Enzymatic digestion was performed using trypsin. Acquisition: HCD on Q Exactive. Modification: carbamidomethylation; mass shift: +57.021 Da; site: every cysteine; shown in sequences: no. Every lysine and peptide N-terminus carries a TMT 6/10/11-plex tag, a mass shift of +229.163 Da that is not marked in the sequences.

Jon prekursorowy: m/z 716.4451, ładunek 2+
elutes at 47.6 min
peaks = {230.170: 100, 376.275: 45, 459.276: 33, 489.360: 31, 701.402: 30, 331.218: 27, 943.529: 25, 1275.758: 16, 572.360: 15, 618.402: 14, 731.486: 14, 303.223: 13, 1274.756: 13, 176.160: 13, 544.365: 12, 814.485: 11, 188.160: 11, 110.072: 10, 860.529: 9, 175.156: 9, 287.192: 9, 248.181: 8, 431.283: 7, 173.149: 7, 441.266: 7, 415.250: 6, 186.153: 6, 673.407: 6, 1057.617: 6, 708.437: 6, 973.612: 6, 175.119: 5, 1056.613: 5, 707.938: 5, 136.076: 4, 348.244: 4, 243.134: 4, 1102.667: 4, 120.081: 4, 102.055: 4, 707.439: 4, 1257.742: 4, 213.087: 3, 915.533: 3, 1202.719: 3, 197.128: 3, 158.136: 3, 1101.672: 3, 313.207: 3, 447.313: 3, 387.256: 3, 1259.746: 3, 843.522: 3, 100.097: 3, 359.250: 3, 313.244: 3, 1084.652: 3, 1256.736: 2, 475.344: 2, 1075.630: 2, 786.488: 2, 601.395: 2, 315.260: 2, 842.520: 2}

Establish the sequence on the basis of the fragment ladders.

From precursor m/z 716.4451 and charge 2+, the neutral mass comes to 1430.876 Da.

y ions: C-terminus first, starting mass water plus a proton (19.018):
y1 376.275: +357.257 = K(+229.16)
y2 489.360: +113.085 = L/I
y3 618.402: +129.042 = E
y4 731.486: +113.084 = L/I
y5 860.529: +129.043 = E
y6 973.612: +113.083 = L/I
y7 1101.672: +128.060 = Q
Last y -> MH+ (whole peptide): 330.21 = T with the terminal +229.16

b ions: N-terminus first, starting mass one proton (1.007):
b1 331.218: +330.211 = T with the terminal +229.16
b2 459.276: +128.058 = Q
b3 572.360: +113.084 = L/I
b4 701.402: +129.042 = E
b5 814.485: +113.083 = L/I
b6 943.529: +129.044 = E
b7 1056.613: +113.084 = L/I
Final b -> MH+ less water: 357.26 = K(+229.16)

It matches TQLELELK, which is 1430.875 Da by calculation. Telling L from I takes more than these masses.

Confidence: confident
Fragment ions: 376.275 y1 +K, 489.360 y2 +L, 618.402 y3 +E, 731.486 y4 +L, 860.529 y5 +E, 973.612 y6 +L, 1101.672 y7 +Q, 331.218 b1 +T, 459.276 b2 +Q, 572.360 b3 +L, 701.402 b4 +E, 814.485 b5 +L, 943.529 b6 +E, 1056.613 b7 +L, 359.250 y1-17, 842.520 y5-18, 1084.652 y7-17, 441.266 b2-18, 303.223 a1, 431.283 a2, 544.365 a3, 673.407 a4, 786.488 a5, 915.533 a6, 707.439 parent-18^2, 707.938 parent-17^2, 243.134 LE internal, 102.055 E immonium, 230.170 cleaved tag, 708.437 parent-17^2 13C, 1057.617 b7 13C